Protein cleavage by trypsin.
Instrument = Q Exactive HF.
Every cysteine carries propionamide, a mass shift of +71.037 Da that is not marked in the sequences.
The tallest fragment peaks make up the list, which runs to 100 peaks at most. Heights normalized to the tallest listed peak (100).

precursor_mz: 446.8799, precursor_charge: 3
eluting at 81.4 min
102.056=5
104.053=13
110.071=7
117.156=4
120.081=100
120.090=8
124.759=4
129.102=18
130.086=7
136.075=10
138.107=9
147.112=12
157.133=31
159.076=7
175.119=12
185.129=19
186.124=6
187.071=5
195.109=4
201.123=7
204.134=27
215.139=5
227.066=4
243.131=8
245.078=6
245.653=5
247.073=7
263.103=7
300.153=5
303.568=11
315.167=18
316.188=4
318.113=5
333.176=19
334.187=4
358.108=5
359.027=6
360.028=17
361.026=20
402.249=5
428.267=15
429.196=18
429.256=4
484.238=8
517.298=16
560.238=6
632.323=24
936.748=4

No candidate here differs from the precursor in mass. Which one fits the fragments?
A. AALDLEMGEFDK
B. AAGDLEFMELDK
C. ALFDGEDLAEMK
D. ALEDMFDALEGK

D

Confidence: near certain
Identified fragments: 102.056 (immonium E); 104.053 (immonium M); 120.081 (immonium F); 129.102 (y1-H2O); 130.086 (y1-NH3); 147.112 (y1); 157.133 (a2); 159.076 (internal-DA-CO); 185.129 (b2); 186.124 (y2-H2O); 187.071 (internal-DA); 204.134 (y2); 215.139 (internal-LE-CO); 227.066 (internal-ED-H2O); 243.131 (internal-LE); 245.078 (internal-ED); 247.073 (internal-DM); 263.103 (internal-FD); 300.153 (internal-DAL); 315.167 (y3-H2O); 333.176 (y3); 429.196 (b4); 517.298 (y5); 560.238 (b5); 632.323 (y6)